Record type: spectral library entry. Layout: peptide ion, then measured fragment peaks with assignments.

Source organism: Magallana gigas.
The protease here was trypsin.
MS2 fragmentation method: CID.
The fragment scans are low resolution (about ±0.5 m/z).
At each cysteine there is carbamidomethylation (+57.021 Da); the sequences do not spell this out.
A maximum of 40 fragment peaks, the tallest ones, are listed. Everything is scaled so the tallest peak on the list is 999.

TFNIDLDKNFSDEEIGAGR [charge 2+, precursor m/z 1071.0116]
mass = 473.3, y = 254, annotation = y5
mass = 602.4, y = 189, annotation = y6
mass = 713.4, y = 169, annotation = y7-H2O
mass = 731.4, y = 969, annotation = y7
mass = 732.4, y = 269, annotation = y7 isotope
mass = 819.5, y = 171, annotation = b7
mass = 833.6, y = 231, annotation = y15^2
mass = 890.2, y = 231, annotation = y16^2
mass = 933.4, y = 602, annotation = y9
mass = 934.5, y = 270, annotation = y9 isotope
mass = 938.3, y = 185
mass = 947.2, y = 623, annotation = y17^2
mass = 1043.7, y = 466
mass = 1044.7, y = 389
mass = 1049.4, y = 874
mass = 1050.3, y = 393
mass = 1053.4, y = 320
mass = 1061.8, y = 174, annotation = parent-H2O^2
mass = 1062.5, y = 158
mass = 1080.5, y = 418, annotation = y10
mass = 1081.5, y = 187, annotation = y10 isotope
mass = 1166.3, y = 618
mass = 1167.0, y = 152
mass = 1174.6, y = 258
mass = 1175.2, y = 149
mass = 1194.5, y = 970, annotation = y11
mass = 1195.5, y = 401, annotation = y11 isotope
mass = 1221.7, y = 159
mass = 1303.8, y = 185
mass = 1322.7, y = 999, annotation = y12
mass = 1323.7, y = 363, annotation = y12 isotope
mass = 1377.8, y = 217
mass = 1410.6, y = 434, annotation = b12
mass = 1411.6, y = 216, annotation = b12 isotope
mass = 1437.7, y = 612, annotation = y13
mass = 1438.6, y = 312, annotation = y13 isotope
mass = 1550.7, y = 337, annotation = y14
mass = 1551.8, y = 235, annotation = y14 isotope
mass = 1665.8, y = 337, annotation = y15
mass = 1666.8, y = 247, annotation = y15 isotope
Certainty: high

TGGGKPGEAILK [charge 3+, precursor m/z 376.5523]
mass = 129.1, y = 32, annotation = y1-H2O
mass = 159.1, y = 55, annotation = b2
mass = 262.2, y = 73
mass = 317.5, y = 32
mass = 343.1, y = 33
mass = 345.2, y = 22
mass = 346.3, y = 25
mass = 348.1, y = 33
mass = 350.0, y = 105
mass = 355.0, y = 26
mass = 356.0, y = 38
mass = 358.1, y = 38
mass = 359.1, y = 45
mass = 360.2, y = 32
mass = 361.1, y = 67
mass = 362.0, y = 48
mass = 364.3, y = 81, annotation = y7^2
mass = 365.2, y = 59
mass = 367.0, y = 96
mass = 367.9, y = 63
mass = 369.3, y = 31
mass = 370.0, y = 125, annotation = b9-NH3^2
mass = 370.8, y = 73
mass = 424.1, y = 24
mass = 426.0, y = 21
mass = 429.3, y = 33
mass = 434.4, y = 32
mass = 444.3, y = 30, annotation = y4
mass = 456.9, y = 50, annotation = y9^2
mass = 463.1, y = 34
mass = 471.1, y = 37
mass = 471.9, y = 26
mass = 474.3, y = 27
mass = 485.4, y = 807, annotation = y10^2
mass = 486.4, y = 25
mass = 492.3, y = 32
mass = 513.9, y = 999, annotation = y11^2
mass = 514.9, y = 31
mass = 518.8, y = 25
mass = 727.4, y = 32, annotation = y7
Certainty: high

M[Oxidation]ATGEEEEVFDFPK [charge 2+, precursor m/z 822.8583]
mass = 391.3, y = 198, annotation = y3
mass = 506.2, y = 162, annotation = b5 or y4
mass = 592.4, y = 904
mass = 626.4, y = 186
mass = 653.3, y = 395, annotation = y5
mass = 654.3, y = 149, annotation = y5 isotope
mass = 705.0, y = 266, annotation = y12-H2O^2
mass = 713.9, y = 127, annotation = y12^2
mass = 741.6, y = 429
mass = 746.2, y = 155, annotation = b7-H2O
mass = 752.4, y = 109, annotation = y6
mass = 767.0, y = 162
mass = 770.6, y = 358
mass = 774.0, y = 94
mass = 782.0, y = 141
mass = 787.7, y = 130
mass = 791.0, y = 349
mass = 792.0, y = 144
mass = 798.4, y = 200
mass = 799.5, y = 98
mass = 804.6, y = 123
mass = 805.5, y = 163
mass = 814.0, y = 999, annotation = parent-H2O^2
mass = 815.0, y = 173
mass = 881.5, y = 155, annotation = y7
mass = 899.4, y = 187
mass = 992.3, y = 131, annotation = b9
mass = 1010.3, y = 156, annotation = y8
mass = 1069.5, y = 123
mass = 1111.7, y = 122
mass = 1139.4, y = 341, annotation = y9 or b10
mass = 1140.4, y = 233
mass = 1183.6, y = 231
mass = 1184.5, y = 104
mass = 1254.5, y = 149, annotation = b11
mass = 1325.5, y = 253, annotation = y11
mass = 1326.6, y = 208, annotation = y11 isotope
mass = 1401.5, y = 102, annotation = b12
mass = 1426.5, y = 217, annotation = y12
mass = 1427.5, y = 140, annotation = y12 isotope
Certainty: high

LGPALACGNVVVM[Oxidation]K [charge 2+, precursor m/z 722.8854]
mass = 294.1, y = 130, annotation = y2
mass = 339.2, y = 74, annotation = b4
mass = 393.2, y = 158, annotation = y3
mass = 424.3, y = 160, annotation = a5
mass = 452.3, y = 226, annotation = b5
mass = 492.2, y = 124, annotation = y4
mass = 495.3, y = 92, annotation = a6
mass = 505.4, y = 69, annotation = b6-H2O
mass = 523.3, y = 188, annotation = b6
mass = 524.3, y = 63, annotation = b6 isotope
mass = 569.5, y = 65
mass = 605.9, y = 98
mass = 638.0, y = 999, annotation = y12^2
mass = 658.4, y = 94
mass = 666.4, y = 203, annotation = y13^2
mass = 683.4, y = 116, annotation = b7
mass = 690.8, y = 219
mass = 691.5, y = 120
mass = 700.5, y = 69
mass = 704.4, y = 155
mass = 705.4, y = 150
mass = 711.0, y = 129
mass = 713.5, y = 445, annotation = parent-H2O^2
mass = 714.3, y = 132
mass = 762.4, y = 223, annotation = y7
mass = 858.4, y = 63
mass = 869.4, y = 75
mass = 922.4, y = 496, annotation = y8
mass = 923.4, y = 173, annotation = y8 isotope
mass = 936.4, y = 79, annotation = b10-NH3
mass = 953.3, y = 125, annotation = b10
mass = 961.7, y = 63
mass = 993.4, y = 759, annotation = y9
mass = 994.4, y = 323, annotation = y9 isotope
mass = 1052.4, y = 191, annotation = b11
mass = 1053.5, y = 80, annotation = b11 isotope
mass = 1106.5, y = 132, annotation = y10
mass = 1107.5, y = 91, annotation = y10 isotope
mass = 1151.5, y = 117, annotation = b12
mass = 1152.6, y = 72, annotation = b12 isotope
Certainty: high